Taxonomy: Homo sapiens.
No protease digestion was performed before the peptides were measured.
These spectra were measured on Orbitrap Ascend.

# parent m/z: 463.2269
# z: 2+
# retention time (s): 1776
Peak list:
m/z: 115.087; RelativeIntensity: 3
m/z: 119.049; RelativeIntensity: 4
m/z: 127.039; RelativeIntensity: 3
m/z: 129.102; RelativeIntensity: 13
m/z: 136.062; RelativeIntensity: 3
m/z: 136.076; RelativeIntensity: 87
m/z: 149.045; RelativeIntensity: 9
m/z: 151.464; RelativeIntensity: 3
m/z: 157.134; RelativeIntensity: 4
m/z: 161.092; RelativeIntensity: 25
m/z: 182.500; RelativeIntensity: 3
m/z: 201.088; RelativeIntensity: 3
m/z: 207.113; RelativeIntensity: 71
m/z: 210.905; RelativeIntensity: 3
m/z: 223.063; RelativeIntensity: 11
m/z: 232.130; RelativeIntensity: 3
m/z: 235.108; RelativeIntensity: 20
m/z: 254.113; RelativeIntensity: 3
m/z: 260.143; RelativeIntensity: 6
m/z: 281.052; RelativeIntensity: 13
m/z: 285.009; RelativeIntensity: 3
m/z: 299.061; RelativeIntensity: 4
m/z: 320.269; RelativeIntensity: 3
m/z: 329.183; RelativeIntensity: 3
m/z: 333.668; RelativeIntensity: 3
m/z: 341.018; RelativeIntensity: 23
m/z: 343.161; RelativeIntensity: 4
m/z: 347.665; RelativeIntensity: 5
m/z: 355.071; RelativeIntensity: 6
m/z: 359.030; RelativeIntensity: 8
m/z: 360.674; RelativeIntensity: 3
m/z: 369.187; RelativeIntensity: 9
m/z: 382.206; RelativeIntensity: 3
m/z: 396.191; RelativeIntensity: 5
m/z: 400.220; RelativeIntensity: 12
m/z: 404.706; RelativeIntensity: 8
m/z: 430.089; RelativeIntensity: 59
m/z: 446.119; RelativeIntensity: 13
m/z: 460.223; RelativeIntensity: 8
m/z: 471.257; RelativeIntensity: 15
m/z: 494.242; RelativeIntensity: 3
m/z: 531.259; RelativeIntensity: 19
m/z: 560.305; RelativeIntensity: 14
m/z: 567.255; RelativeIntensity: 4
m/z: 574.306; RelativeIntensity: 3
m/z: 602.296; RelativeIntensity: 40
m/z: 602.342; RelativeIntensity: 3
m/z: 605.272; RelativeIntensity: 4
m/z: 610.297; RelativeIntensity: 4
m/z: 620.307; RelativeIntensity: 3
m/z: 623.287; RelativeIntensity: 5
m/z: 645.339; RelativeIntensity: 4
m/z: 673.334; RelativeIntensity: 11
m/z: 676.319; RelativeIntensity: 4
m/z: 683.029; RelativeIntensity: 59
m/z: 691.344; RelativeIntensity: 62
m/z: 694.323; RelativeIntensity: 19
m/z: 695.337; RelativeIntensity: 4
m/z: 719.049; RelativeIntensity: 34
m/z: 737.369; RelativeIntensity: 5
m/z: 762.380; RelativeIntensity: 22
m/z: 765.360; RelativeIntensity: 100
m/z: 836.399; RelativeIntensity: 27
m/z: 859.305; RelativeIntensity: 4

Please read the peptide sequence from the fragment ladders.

Neutral precursor mass: 924.439 Da, from m/z 463.2269 at charge 2+.

Here is the y series, read from the C-terminus and starting from water plus a proton (19.018):
y2 161.092: +142.074 = maybe A + A
y3 232.130: +71.038 = A
y 560.305: +328.175 = a gap, left open
y 691.344: +131.039 = M
y 762.380: +71.036 = A
Gap from the last y ion to MH+: 163.07 = Y

The b ions, taken from the N-terminus, build up from a proton (1.007):
b2 235.108: +234.101 = a gap consistent with A + Y, or F + S, or H + P
b4 494.242: +259.134 = a gap consistent with K + M
b5 623.287: +129.045 = E
b6 694.323: +71.036 = A
b7 765.360: +71.037 = A
b8 836.399: +71.039 = A
From the final b ion to the full peptide (MH+, water subtracted): 71.04 = A

b 494.242 plus y 560.305 differs from the neutral mass plus two protons by 128.09 = K

The peptide that matches is YAMKEAAAA, with a calculated mass of 924.438 Da.

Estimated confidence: 99%
Interpreted peaks: 136.076 is Imm-Y; 161.092 is y2; 201.088 is internal EA; 207.113 is a2; 232.130 is y3; 235.108 is b2; 260.143 is internal MK; 329.183 is internal KEA; 343.161 is internal EAAA; 347.665 is b6(2+); 400.220 is internal KEAA; 460.223 is internal AMKE; 494.242 is b4; 560.305 is y6; 605.272 is b5-H2O; 623.287 is b5; 673.334 is y7-H2O; 676.319 is b6-H2O; 691.344 is y7; 694.323 is b6; 737.369 is a7; 762.380 is y8; 765.360 is b7; 836.399 is b8